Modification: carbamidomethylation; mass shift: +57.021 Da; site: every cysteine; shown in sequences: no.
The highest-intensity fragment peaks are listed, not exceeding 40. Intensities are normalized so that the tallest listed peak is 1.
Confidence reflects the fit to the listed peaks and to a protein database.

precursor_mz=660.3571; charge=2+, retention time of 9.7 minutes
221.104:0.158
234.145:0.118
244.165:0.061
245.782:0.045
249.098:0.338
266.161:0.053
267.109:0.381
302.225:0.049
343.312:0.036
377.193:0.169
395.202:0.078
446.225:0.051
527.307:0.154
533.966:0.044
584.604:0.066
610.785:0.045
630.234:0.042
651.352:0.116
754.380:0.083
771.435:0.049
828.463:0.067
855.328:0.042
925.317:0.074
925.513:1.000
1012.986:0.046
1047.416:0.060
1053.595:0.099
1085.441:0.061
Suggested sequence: EHKPGPIGK[+72.0211]ER
Match probability: 0.35
Matched peaks:
m/z 771.435: y6
m/z 828.463: y7
m/z 925.513: y8
m/z 1053.595: y9
m/z 527.307: y9++
m/z 267.109: b2
m/z 395.202: b3
m/z 249.098: b2-H2O
m/z 377.193: b3-H2O
m/z 651.352: p-H2O++
m/z 266.161: int HK

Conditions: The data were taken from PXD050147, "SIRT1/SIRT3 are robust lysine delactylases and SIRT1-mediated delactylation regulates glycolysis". The biological source of the sample is Homo sapiens. Experimental condition: strain: HepG2; material: cells; health: hepatoblastoma; genotype: SIRT1 knockout; extract: lysine lactylation peptide enrichment (pan anti-Kla). The proteins were cleaved with trypsin. Spectra from Q Exactive HF, fragmentation method HCD.